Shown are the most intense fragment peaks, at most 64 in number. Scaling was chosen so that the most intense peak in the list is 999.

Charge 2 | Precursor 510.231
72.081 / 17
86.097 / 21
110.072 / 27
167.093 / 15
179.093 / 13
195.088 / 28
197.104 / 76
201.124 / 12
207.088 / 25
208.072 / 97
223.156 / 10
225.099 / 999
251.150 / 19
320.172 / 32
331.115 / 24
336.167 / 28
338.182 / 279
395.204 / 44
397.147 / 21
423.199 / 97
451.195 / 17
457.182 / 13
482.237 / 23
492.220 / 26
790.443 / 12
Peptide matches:
- SHVGDEGRY, probability 55%
Measured neutral mass: 1018.447 Da
What each peak is: immonium V (72.081), immonium H (110.072), a2 (197.104), b2-H2O (207.088), b2 (225.099), y2-H2O (320.172), y2 (338.182), y3 (395.204)

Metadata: The biological material was derived from Homo sapiens. Conditions of this sample: extract: MHC class I immunoprecipitated peptides. Which protease was used? None; the peptides were measured undigested. Note that the instrument was orbitrap.